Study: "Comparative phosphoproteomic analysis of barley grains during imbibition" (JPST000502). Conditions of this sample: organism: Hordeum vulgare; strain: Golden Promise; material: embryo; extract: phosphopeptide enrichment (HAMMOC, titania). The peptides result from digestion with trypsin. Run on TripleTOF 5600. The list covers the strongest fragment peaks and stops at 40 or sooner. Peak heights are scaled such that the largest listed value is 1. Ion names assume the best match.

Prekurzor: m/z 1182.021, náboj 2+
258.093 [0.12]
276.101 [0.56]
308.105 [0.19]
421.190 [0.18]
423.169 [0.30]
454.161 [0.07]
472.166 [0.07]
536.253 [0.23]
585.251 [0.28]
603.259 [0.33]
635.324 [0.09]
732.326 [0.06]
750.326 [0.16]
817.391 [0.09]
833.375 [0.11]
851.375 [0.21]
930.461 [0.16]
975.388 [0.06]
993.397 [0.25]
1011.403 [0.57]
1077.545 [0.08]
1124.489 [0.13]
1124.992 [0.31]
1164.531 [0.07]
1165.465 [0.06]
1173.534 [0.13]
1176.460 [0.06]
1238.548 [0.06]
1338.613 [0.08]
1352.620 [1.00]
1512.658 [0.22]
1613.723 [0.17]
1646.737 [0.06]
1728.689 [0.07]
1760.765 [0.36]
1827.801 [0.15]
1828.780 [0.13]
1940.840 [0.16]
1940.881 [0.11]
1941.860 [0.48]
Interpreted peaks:
- y(2), 276.101
- int(FC[Carbamidomethyl]), 308.105
- int(IFC[Carbamidomethyl]), 421.190
- y(3), 423.169
- b(5)-H2O, 472.166
- y(4), 536.253
- b(6)-H2O, 585.251
- b(6), 603.259
- y(5), 635.324
- b(7)-H2O, 732.326
- b(7), 750.326
- b(8)-H2O, 833.375
- b(8), 851.375
- b(9)-H2O, 993.397
- b(9), 1011.403
- y(9)-NH3, 1124.489
- b(11), 1165.465
- y(11)-NH3, 1238.548
- y(12), 1352.620
- y(13), 1512.658
- y(14), 1613.723
- b(16), 1728.689
- y(15), 1760.765
- b(17), 1827.801
- b(18), 1940.881
Interpretation: DDATSIFTC[Carbamidomethyl]PGGTNYQVIFC[Carbamidomethyl]P
How sure: high
Alternatives: none
Formula: C103H151N25O35S2
Monoisotopic mass: 2362.0246 Da
Intensity explained: 74%
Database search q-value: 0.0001
Observed mass: 2362.027 Da
Order not fixed by the main ion series: D1-I6, P10-G11, G12-Q16, C20-P21